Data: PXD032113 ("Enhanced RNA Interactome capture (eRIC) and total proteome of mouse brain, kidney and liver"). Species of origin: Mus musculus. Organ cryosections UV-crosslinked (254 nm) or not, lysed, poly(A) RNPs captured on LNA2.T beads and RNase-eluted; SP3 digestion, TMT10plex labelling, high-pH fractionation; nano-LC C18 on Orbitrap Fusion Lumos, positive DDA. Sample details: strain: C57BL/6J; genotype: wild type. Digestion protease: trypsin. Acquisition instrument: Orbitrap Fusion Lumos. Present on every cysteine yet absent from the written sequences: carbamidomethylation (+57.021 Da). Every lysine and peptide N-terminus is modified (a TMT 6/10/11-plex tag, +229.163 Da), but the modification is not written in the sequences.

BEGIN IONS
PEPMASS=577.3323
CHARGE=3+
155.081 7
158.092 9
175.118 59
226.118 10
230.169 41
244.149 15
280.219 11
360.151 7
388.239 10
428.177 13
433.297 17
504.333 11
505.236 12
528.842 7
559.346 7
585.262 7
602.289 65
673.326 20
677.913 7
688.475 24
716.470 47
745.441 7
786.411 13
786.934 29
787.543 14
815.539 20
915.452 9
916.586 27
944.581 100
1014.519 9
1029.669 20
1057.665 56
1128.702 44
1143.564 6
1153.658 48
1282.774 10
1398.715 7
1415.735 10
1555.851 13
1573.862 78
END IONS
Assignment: KEVIEASDK, carrying an aluminium ion in place of three protons (+23.958 Da) at an undetermined site
Certainty: low, 60%
Competing matches: KEVEIASDK plus an aluminium ion in place of three protons (+23.958 Da), site not determined (very low, 30%)
Peaks accounted for, taking the likeliest candidate:
230.169  intact tag
585.262  y3-NH3+
602.289  y3+
673.326  y4+
688.475  a2+
716.470  b2+
787.543  a3+
815.539  b3+
915.452  y6+
1014.519  y7+
1029.669  a5+
1057.665  b5+
1128.702  b6+
1143.564  y8+